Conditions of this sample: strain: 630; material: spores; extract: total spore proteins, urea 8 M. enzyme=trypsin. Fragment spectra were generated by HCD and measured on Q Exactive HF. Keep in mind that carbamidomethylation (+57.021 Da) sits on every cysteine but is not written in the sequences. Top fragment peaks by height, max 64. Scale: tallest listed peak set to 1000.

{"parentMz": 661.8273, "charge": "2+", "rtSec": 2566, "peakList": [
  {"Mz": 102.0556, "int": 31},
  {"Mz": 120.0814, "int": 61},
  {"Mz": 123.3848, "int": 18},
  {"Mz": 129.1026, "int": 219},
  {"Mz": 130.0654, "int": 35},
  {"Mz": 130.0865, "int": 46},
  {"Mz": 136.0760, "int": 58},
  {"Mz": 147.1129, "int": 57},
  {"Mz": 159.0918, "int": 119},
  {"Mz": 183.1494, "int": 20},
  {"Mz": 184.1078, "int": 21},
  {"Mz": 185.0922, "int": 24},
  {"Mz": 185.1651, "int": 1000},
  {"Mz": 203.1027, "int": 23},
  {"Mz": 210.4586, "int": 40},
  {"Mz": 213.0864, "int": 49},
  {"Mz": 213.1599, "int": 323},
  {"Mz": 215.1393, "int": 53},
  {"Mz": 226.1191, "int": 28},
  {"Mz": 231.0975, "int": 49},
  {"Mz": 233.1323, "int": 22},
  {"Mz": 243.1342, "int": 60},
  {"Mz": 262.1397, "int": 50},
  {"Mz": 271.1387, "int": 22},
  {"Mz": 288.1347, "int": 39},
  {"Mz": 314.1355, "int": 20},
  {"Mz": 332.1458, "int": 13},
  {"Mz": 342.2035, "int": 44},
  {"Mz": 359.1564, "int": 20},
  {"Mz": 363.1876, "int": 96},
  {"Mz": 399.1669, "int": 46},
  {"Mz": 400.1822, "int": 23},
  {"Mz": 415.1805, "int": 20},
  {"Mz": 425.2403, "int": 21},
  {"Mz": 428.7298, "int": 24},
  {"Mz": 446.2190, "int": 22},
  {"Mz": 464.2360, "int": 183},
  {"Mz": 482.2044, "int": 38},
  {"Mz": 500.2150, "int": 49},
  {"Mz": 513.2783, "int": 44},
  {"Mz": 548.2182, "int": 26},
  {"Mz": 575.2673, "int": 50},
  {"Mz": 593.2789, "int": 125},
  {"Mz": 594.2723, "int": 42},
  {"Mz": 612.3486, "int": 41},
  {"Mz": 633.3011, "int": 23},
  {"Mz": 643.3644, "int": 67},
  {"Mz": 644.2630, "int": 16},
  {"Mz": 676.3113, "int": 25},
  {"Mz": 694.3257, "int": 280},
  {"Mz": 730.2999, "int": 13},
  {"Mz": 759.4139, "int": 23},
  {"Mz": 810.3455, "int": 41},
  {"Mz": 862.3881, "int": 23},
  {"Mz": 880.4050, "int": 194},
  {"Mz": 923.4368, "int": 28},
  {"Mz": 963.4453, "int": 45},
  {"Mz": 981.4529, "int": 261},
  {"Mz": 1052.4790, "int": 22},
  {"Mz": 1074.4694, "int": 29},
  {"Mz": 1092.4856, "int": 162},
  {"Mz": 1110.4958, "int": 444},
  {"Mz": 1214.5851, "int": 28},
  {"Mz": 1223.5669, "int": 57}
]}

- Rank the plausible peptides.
  VIETWTETTDK (99%)

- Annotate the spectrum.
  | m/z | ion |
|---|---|
| 102.0556 | immonium E |
| 129.1026 | y1-H2O |
| 130.0865 | y1-NH3 |
| 147.1129 | y1 |
| 159.0918 | immonium W |
| 185.0922 | int. TT-H2O |
| 185.1651 | a2 |
| 203.1027 | int. TT |
| 213.0864 | int. ET-H2O |
| 213.1599 | b2 |
| 215.1393 | int. IE-CO |
| 231.0975 | int. ET |
| 243.1342 | int. IE |
| 262.1397 | y2 |
| 288.1347 | y5-H2O++ |
| 314.1355 | int. TET-H2O |
| 332.1458 | int. TET |
| 342.2035 | b3 |
| 363.1876 | y3 |
| 425.2403 | b4-H2O |
| 464.2360 | y4 |
| 575.2673 | y5-H2O |
| 593.2789 | y5 |
| 676.3113 | y6-H2O |
| 694.3257 | y6 |
| 862.3881 | y7-H2O |
| 880.4050 | y7 |
| 963.4453 | y8-H2O |
| 981.4529 | y8 |
| 1092.4856 | y9-H2O |
| 1110.4958 | y9 |

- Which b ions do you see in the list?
  b2 and b3.